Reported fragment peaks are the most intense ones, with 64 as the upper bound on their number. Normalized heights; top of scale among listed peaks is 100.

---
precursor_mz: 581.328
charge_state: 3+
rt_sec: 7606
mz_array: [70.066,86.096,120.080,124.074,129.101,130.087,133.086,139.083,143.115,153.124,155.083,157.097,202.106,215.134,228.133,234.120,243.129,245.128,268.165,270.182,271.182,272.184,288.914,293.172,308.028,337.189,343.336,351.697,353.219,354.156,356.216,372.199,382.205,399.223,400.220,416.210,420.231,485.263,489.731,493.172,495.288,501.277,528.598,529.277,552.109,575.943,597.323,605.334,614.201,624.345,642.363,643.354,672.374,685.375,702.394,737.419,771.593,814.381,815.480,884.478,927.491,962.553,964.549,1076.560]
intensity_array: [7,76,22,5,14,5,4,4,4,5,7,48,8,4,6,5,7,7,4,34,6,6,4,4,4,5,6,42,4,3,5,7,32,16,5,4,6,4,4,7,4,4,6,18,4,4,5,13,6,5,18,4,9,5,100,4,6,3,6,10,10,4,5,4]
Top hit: (carb)-LLEPGINFIPPFVSR
Confidence: 90%
Mods: carbamylation on the N-terminus | Protein: Phosphoesterase (hflC, I3R2N0) | Residues: 53-67 | Stretches of unproven order: P4-N7, P11-R15
Matched peaks: 702.39 (y6) | 86.10 (L/I immonium) | 157.10 (b1) | 351.70 (y6^2) | 270.18 (b2) | 382.21 (int(PGIN)) | 120.08 (F immonium) | 529.28 (int(PGINF)) | 642.36 (int(PGINFI)) | 399.22 (b3) | 129.10 (a1) | 605.33 (y5) | 927.49 (b8) | 672.37 (y12^2) | 70.07 (P immonium) | 245.13 (y2-NH3) | 155.08 (int(PG)) | 815.48 (y7) | 228.13 (int(IN)) | 685.38 (y6-NH3) | 962.55 (y8) | 268.17 (int(PGI))

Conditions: Organism of origin: Haloferax mediterranei ATCC 33500. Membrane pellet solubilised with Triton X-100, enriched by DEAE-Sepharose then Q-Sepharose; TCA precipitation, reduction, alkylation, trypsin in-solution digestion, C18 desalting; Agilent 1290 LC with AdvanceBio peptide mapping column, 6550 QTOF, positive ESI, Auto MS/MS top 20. Sample details: strain: R-4 (ATCC 33500); material: membrane fraction (detergent micelles); genotype: wild type; treatment: anaerobic with 50 mM nitrate (denitrifying); time: 6 days anaerobic incubation; medium: 20% salt water with 0.5% yeast extract; extract: Triton X-100 solubilised membrane proteins; method: reversed-phase peptide LC, positive ESI QTOF, Auto MS/MS. Protease used: trypsin. Fragmentation type: CID.